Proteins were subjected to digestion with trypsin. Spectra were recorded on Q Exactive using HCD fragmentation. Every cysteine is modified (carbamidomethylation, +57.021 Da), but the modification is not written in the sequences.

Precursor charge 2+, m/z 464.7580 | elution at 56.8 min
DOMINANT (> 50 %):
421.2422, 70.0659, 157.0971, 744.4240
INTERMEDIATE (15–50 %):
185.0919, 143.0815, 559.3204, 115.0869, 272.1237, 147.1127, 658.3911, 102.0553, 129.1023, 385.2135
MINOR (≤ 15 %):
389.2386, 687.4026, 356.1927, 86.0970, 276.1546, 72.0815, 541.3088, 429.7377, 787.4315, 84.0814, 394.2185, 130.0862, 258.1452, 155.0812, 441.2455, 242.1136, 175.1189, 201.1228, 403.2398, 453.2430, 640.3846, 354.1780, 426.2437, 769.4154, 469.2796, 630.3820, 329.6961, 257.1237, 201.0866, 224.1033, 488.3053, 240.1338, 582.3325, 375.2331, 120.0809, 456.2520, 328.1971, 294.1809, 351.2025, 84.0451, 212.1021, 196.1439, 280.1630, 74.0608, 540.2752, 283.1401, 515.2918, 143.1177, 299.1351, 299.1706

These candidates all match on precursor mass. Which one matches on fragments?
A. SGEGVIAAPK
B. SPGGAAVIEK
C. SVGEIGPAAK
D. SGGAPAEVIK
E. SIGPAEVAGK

Result: B, SPGGAAVIEK. Tally of matched b and y ions: 2 for A, 12 for B, 2 for C, 3 for D and 4 for E.

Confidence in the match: 99%
Fragment annotation: Imm-P at 70.0659 | Imm-V at 72.0815 | Imm-E-H2O at 84.0451 | Imm-K-NH3 at 84.0814 | Imm-L/I at 86.0970 | Imm-E at 102.0553 | int. AA-CO at 115.0869 | y1-H2O+ at 129.1023 | y1-NH3+ at 130.0862 | int. AA at 143.0815 | y1+ at 147.1127 | int. PG at 155.0812 | a2+ at 157.0971 | b2+ at 185.0919 | int. PGG at 212.1021 | b3-H2O+ at 224.1033 | b3+ at 242.1136 | int. GGAA at 257.1237 | y2-H2O+ at 258.1452 | y2+ at 276.1546 | int. PGGA at 283.1401 | b4+ at 299.1351 | int. GAAV at 299.1706 | int. PGGAA at 354.1780 | y3+ at 389.2386 | y9++ at 421.2422 | int. PGGAAV at 453.2430 | y4+ at 488.3053 | b7+ at 540.2752 | y6+ at 630.3820 | y7+ at 687.4026 | y8+ at 744.4240